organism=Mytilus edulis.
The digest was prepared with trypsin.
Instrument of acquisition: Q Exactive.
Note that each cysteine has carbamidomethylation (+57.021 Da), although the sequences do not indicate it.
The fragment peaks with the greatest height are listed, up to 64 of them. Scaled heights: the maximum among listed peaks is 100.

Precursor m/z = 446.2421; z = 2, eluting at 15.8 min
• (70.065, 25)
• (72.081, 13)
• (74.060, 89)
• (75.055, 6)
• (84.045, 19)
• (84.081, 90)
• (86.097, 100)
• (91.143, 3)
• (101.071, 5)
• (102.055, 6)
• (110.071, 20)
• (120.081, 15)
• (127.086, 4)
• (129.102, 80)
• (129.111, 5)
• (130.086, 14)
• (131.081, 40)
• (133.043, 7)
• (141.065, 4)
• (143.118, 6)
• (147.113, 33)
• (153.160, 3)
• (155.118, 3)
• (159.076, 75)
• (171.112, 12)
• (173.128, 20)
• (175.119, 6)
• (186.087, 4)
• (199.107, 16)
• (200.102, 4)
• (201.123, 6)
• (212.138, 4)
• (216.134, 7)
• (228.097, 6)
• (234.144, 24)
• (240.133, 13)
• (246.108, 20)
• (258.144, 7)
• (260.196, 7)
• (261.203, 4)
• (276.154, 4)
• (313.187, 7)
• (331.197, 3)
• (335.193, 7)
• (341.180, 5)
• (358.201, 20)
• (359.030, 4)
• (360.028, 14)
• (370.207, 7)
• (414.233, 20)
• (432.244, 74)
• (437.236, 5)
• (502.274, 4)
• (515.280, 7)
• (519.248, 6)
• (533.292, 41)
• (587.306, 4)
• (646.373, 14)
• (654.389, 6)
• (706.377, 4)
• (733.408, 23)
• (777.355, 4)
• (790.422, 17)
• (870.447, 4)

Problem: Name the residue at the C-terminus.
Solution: Lysine, K.

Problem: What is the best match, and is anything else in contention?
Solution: TGSLTPTSK, probability 0.99

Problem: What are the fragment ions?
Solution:
70.065,imm. P
74.060,a(1)
84.081,imm. K-NH3
86.097,imm. L/I
129.102,y(1)-H2O
130.086,y(1)-NH3
131.081,a(2)
141.065,b(2)-H2O
147.113,y(1)
159.076,b(2)
171.112,TP-CO internal
173.128,SL-CO internal
199.107,TP internal
201.123,SL internal
216.134,y(2)-H2O
228.097,b(3)-H2O
234.144,y(2)
246.108,b(3)
258.144,y(5)-H2O(2+)
335.193,y(3)
341.180,b(4)-H2O
358.201,y(7)-H2O(2+)
414.233,y(4)-H2O
432.244,y(4)
437.236,prec-H2O(2+)
515.280,y(5)-H2O
533.292,y(5)
646.373,y(6)
733.408,y(7)
790.422,y(8)

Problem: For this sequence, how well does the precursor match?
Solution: Using the theoretical m/z of 446.2427, one obtains an error of -1.4 ppm.